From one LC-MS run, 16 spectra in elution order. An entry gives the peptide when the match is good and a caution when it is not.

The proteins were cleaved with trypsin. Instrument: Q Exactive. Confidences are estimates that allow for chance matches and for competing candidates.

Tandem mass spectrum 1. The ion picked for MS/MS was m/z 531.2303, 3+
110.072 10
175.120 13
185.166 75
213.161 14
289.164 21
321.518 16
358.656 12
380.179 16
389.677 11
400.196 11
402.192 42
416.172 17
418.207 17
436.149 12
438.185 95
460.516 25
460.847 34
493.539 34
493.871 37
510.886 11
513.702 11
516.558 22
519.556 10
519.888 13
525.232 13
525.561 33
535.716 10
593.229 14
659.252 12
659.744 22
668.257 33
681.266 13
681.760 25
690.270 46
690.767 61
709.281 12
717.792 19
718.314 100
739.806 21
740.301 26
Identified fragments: y7 at 718.314; a2 at 185.166; y13 2+ isotope at 690.767; y13 2+ at 690.270; y14 3+ isotope at 493.871; y14 3+ at 493.539; y13 3+ isotope at 460.847; precursor-NH3 3+ at 525.561; y14 2+ isotope at 740.301; y13 3+ at 460.516; y13-NH3 2+ at 681.760; y3 at 289.164; y14 2+ at 739.806; y4 at 418.207; y11 2+ at 593.229; b2 at 213.161; y1 at 175.120; y13-H2O 2+ at 681.266; precursor-H2O 3+ at 525.232; y4-H2O at 400.196; imm(H) at 110.072
ID: IVGHDVTNGNEEGGR plus a calcium ion in place of two protons (+37.947 Da), site not determined
Confidence in the match: 90%

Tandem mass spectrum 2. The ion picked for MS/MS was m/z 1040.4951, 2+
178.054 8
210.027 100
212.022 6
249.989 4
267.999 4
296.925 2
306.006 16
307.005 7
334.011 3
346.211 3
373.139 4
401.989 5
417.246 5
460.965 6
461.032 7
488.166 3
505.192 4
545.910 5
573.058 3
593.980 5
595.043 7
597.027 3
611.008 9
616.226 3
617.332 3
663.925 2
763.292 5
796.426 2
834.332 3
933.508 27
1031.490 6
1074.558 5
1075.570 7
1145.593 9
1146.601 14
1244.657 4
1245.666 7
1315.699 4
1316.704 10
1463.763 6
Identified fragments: y11 isotope at 1146.601; y13 isotope at 1316.704; y11 at 1145.593; y10 isotope at 1075.570; y12 isotope at 1245.666; y4 at 417.246; y10 at 1074.558; b6 at 763.292; y13 at 1315.699; y12 at 1244.657; b3 at 373.139; y6 at 617.332; y3 at 346.211; b5 at 616.226; b4 at 488.166; b7 at 834.332
ID: DEQDQFAVASQNKAEAAQK at M+2
Confidence in the match: 99%

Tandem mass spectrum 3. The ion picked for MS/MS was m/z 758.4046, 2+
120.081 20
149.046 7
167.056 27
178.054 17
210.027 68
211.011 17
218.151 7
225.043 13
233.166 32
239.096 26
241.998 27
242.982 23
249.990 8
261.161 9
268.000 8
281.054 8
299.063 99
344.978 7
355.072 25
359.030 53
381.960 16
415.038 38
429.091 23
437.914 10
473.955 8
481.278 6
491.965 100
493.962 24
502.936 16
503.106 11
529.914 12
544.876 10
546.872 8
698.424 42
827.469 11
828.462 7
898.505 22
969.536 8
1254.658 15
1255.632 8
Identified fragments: y8 at 698.424; a2 at 233.166; y10 at 898.505; imm(F) at 120.081; y16 at 1254.658; y9 at 827.469; b2 at 261.161; y11 at 969.536; y2 at 218.151
ID: LFGGGGGAAEPAAAAVAK at M+1
Confidence in the match: 90%

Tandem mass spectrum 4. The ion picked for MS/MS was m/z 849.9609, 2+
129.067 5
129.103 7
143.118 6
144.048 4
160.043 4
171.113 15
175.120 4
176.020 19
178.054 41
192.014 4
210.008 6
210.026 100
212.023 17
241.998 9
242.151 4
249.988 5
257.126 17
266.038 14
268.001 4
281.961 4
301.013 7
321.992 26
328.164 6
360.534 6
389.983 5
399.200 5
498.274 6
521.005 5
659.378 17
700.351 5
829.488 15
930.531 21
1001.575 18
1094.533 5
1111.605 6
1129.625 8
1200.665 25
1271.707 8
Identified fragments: y12 at 1200.665; y9 at 930.531; y10 at 1001.575; int. AGQ at 257.126; y6 at 659.378; b2 at 171.113; y8 at 829.488; y13 at 1271.707; y11 at 1129.625; y1-H2O at 129.103; int. AGQA at 328.164; b6 at 498.274; a2 at 143.118; y11-H2O at 1111.605; int. QAAQ at 399.200; b3 at 242.151
ID: AVAGQAAQATGIGQDVLK at M+1
Confidence in the match: 99%

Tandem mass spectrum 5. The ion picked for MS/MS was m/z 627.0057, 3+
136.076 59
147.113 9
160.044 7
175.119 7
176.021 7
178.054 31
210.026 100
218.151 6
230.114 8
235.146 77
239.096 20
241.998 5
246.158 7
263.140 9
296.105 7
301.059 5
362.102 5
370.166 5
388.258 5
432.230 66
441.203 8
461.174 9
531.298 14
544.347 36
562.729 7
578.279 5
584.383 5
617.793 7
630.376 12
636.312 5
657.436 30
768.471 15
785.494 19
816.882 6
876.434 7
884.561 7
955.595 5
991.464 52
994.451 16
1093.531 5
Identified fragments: imm(Y) at 136.076; y6 at 544.347; y7 at 657.436; y8 at 785.494; b9 at 994.451; y8-NH3 at 768.471; y1 at 147.113; b2 at 230.114; y9 at 884.561; y2 at 218.151; y10 at 955.595; b10 at 1093.531; y4 at 388.258
ID: TQEKN(deam)GYTAVQLGVGLAK at M+1
Confidence in the match: 90%

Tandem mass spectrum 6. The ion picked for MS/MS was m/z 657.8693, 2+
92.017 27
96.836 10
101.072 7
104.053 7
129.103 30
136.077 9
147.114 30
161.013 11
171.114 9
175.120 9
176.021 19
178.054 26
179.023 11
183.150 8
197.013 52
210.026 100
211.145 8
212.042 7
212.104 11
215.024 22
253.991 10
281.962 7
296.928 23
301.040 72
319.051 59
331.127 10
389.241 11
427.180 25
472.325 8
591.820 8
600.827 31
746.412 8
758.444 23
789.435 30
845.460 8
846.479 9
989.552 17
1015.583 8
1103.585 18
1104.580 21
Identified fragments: y11 2+ at 600.827; y7 at 789.435; y1 at 147.114; y1-H2O at 129.103; y10 isotope at 1104.580; y10 at 1103.585; y9 at 989.552; y3 at 389.241; a2 at 183.150; y11-H2O 2+ at 591.820; b2 at 211.145
ID: LPNSITEAVLEK at M+1
Confidence in the match: 95%

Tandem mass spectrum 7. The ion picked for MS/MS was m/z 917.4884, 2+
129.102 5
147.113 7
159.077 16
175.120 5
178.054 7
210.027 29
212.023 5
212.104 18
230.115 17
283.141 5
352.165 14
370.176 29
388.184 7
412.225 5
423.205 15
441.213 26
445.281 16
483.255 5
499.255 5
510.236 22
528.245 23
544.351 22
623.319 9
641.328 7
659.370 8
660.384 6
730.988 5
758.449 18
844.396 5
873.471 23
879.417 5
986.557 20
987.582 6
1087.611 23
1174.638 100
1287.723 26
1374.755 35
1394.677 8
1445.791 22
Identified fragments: y11 at 1174.638; y13 at 1374.755; b5-H2O at 370.176; y12 at 1287.723; b6-H2O at 441.213; y8 at 873.471; b7-H2O at 528.245; y10 at 1087.611; y14 at 1445.791; y5 at 544.351; y9 at 986.557; y7 at 758.449; b3-H2O at 212.104; b3 at 230.115; b2 at 159.077; y4 at 445.281; y6 at 659.370; y1 at 147.113; b8-H2O at 641.328; b5 at 388.184; y1-H2O at 129.102
ID: SAAGTASISTIDVDVNALK at M+1
Confidence in the match: 99%

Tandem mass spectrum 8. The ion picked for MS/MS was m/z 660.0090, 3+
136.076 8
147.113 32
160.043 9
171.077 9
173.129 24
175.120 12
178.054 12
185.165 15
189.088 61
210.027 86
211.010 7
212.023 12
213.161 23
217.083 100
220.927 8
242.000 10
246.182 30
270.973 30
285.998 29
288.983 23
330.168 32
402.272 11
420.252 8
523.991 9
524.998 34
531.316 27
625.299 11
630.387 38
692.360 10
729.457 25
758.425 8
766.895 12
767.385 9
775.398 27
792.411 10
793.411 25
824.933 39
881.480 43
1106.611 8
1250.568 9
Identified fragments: b2 at 217.083; a2 at 189.088; y16 2+ at 881.480; y15 2+ at 824.933; y6 at 630.387; b3 at 330.168; y1 at 147.113; y2 at 246.182; y5 at 531.316; y14 2+ at 775.398; y7 at 729.457; y3 2+ at 173.129; int. IV at 213.161; int. IV-CO at 185.165; y4 at 402.272; y8-H2O 2+ at 420.252
ID: SEIVQNLEEGQVVEGVVK and a sodium ion in place of a proton (+21.982 Da), position not fixed by the fragments
Confidence in the match: 90%

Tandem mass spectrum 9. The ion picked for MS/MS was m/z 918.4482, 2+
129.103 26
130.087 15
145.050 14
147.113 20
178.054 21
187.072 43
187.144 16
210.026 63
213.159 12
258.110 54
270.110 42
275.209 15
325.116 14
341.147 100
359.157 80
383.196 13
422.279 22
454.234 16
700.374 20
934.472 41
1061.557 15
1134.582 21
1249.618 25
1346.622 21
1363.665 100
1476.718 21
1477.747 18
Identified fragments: b4-H2O at 341.147; y11 at 1363.665; b4 at 359.157; b3 at 258.110; b2 at 187.072; y7 at 934.472; y1-H2O at 129.103; y10 at 1249.618; y3 at 422.279; y9 at 1134.582; y11-NH3 at 1346.622; y5 at 700.374; y1 at 147.113; b5-H2O at 454.234; y1-NH3 at 130.087; y2 at 275.209
ID: ADATINDSLSFYDFKK at M+1
Confidence in the match: 99%

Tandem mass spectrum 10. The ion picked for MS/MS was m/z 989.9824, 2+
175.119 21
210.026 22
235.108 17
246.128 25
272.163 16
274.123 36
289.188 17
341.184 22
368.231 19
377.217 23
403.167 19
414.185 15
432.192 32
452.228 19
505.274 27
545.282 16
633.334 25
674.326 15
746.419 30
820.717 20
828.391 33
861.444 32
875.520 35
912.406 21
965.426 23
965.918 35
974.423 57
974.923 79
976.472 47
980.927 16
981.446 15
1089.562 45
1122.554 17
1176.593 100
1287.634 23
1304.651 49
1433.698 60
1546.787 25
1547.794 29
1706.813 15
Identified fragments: y10 at 1176.593; y12 at 1433.698; y11 at 1304.651; y8 at 976.472; y9 at 1089.562; int. IC(cam) at 274.123; y7 at 861.444; b4 at 432.192; y6 at 746.419; y13 isotope at 1547.794; y4 at 505.274; y5 at 633.334; int. IC(cam)-CO at 246.128; y13 at 1546.787; y3 at 377.217; y11-NH3 at 1287.634; y1 at 175.119; int. C(cam)LE at 403.167; b3 at 272.163; b5 at 545.282; y14 at 1706.813; b4-H2O at 414.185; b6 at 674.326
ID: SAIC(cam)LEQSLDDLQQTTR at M+1
Confidence in the match: 99%

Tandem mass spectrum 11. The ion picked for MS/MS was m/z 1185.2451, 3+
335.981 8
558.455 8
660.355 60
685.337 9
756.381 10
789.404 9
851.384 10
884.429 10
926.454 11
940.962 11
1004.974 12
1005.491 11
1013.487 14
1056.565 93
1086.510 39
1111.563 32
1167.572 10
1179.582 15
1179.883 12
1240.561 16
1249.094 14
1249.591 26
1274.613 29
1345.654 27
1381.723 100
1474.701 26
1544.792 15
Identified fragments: y13 at 1381.723; y10 at 1056.565; y6 at 660.355; b18 2+ at 1086.510; b10 at 1111.563; b11 at 1274.613; b12 at 1345.654; b13 at 1474.701; b21 2+ isotope at 1249.591; b21-NH3 2+ at 1240.561; y14 at 1544.792; b21 2+ at 1249.094; b17 2+ at 1004.974; y11-H2O at 1167.572; b8 at 884.429; b7 at 756.381; y7 at 789.404; b6 at 685.337
ID: FLASHEAQQVYAEKNYEYPVEPGLEPSETVK at M+1
Confidence in the match: 90%

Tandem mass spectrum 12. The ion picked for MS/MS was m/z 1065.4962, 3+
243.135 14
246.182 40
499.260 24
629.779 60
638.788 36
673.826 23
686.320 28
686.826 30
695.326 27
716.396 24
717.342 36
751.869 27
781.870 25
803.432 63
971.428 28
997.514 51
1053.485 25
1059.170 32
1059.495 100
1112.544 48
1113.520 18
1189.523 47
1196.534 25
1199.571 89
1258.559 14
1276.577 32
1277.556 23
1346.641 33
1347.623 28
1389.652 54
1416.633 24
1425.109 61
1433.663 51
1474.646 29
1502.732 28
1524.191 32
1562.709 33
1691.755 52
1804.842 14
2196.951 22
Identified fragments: precursor-NH3 3+ at 1059.495; y12 at 1199.571; y8 at 803.432; b27 2+ at 1425.109; b12-H2O 2+ at 629.779; b13 at 1389.652; y16 at 1691.755; y10 at 997.514; y14 at 1433.663; y11 at 1112.544; b11 at 1189.523; y2 at 246.182; y14 2+ at 717.342; b12 2+ at 638.788; y15 at 1562.709; y13 at 1346.641; b29 2+ at 1524.191; precursor-H2O 3+ at 1059.170; b12 at 1276.577; b13-NH3 2+ at 686.826; b28 2+ at 1474.646; b9 at 971.428; b13-H2O 2+ at 686.320; b14 at 1502.732; b14 2+ at 751.869; b13 2+ at 695.326; y15 2+ at 781.870; y10 2+ at 499.260; y14-NH3 at 1416.633; y7 at 716.396; y13 2+ at 673.826; b20 at 2196.951; y17 at 1804.842; int. LE at 243.135; b12-H2O at 1258.559
ID: SQANPSRDDFASLLEESFSDGHSGEGQVVK at M+1
Confidence in the match: 99%

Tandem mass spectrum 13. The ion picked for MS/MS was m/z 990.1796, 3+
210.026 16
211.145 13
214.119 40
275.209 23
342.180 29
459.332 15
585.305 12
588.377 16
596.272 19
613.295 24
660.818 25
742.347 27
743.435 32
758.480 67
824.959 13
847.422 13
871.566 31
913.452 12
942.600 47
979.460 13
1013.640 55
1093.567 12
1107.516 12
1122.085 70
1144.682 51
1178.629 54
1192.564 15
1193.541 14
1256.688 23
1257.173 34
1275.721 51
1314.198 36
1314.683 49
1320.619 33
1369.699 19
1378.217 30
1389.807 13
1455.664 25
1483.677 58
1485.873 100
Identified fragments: no assignments
ID: unassigned

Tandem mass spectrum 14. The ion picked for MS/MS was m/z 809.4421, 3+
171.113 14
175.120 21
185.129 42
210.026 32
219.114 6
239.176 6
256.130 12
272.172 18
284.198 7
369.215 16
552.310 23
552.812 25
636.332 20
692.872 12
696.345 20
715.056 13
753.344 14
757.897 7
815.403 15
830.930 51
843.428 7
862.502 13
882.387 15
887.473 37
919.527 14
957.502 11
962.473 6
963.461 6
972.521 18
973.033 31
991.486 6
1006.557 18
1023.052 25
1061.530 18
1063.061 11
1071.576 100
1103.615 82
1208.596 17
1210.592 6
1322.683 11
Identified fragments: y19 2+ at 1071.576; y14 2+ at 830.930; b2 at 185.129; y15 2+ at 887.473; y18 2+ at 1023.052; y1 at 175.120; y11 2+ at 636.332; y17 2+ at 972.521; y2 at 272.172; int. PTGL at 369.215; int. GL at 171.113; y12 2+ at 692.872; int. PTG at 256.130; y19-NH3 2+ at 1063.061; b3 at 284.198
ID: ALVPTGLIFEIPEGFEGQVRPR at M+1
Confidence in the match: 90%

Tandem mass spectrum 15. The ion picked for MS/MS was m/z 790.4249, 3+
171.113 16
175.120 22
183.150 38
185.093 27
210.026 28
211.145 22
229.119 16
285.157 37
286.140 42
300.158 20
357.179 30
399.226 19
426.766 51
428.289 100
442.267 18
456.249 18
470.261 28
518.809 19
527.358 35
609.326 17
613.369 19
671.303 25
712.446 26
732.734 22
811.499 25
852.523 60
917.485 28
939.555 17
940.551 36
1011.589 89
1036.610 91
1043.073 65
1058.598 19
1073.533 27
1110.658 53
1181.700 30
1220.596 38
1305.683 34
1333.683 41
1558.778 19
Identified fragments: y4 at 428.289; y10 at 1036.610; y20 2+ at 1043.073; y8 at 852.523; y8 2+ at 426.766; int. LDG at 286.140; b13 at 1333.683; b12 at 1220.596; int. PL-CO at 183.150; b3 at 285.157; y5 at 527.358; a13 at 1305.683; b11 at 1073.533; int. PS at 185.093; int. PL at 211.145; y10 2+ at 518.809; int. LLDG at 399.226; y9 at 939.555; int. PSPLDV at 609.326; int. LD at 229.119
ID: GVQPLLDGVGDFLPSPLDVPAIK + a sodium ion in place of a proton (+21.982 Da) (site open)
Confidence in the match: 40%

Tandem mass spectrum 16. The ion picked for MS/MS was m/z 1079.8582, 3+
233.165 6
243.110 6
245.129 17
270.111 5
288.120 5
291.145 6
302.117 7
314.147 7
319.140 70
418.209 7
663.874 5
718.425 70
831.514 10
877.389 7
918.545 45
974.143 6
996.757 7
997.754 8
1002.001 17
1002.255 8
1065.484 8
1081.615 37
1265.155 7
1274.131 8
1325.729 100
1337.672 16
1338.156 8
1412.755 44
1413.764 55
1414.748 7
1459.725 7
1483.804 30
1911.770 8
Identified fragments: y11 at 1325.729; b3 at 319.140; y6 at 718.425; y12 isotope at 1413.764; y8 at 918.545; y12 at 1412.755; y9 at 1081.615; y13 at 1483.804; int. PF at 245.129; y7 at 831.514; b3-NH3 at 302.117; int. ANQ at 314.147; b4 at 418.209; int. NQ at 243.110; a3 at 291.145
ID: NGFVSDDWKQDFANQASPFYSLPSFLVR at M+2
Confidence in the match: 85%